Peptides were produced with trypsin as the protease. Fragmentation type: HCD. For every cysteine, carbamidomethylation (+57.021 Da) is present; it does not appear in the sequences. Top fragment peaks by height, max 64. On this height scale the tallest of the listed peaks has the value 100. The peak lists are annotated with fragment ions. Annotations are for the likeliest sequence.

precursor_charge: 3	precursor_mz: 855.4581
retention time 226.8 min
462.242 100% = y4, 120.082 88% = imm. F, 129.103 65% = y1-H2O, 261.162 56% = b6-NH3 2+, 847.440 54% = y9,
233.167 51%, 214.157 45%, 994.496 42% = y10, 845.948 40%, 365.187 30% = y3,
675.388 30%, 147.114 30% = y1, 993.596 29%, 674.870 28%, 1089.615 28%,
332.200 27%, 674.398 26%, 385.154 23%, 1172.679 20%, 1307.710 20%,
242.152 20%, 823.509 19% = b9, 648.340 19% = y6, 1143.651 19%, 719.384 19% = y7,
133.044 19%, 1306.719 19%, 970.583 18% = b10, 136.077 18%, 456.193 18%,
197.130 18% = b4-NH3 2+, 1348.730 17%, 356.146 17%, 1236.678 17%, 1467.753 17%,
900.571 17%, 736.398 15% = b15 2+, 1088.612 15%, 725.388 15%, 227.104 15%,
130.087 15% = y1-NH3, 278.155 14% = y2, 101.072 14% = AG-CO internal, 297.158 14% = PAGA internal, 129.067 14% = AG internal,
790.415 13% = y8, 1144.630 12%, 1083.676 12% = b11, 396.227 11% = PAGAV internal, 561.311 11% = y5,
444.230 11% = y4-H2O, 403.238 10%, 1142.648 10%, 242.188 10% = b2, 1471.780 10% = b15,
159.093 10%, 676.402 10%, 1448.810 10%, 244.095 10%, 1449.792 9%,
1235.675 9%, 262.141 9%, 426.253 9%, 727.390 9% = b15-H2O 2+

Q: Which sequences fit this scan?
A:
- KIPAGAVSVFLGDTDVFGAASVPSMK - 0.99

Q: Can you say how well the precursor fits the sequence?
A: The expected m/z is 855.4525, making the error +6.6 ppm.

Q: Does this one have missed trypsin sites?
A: Number missed: 1, directly after K1.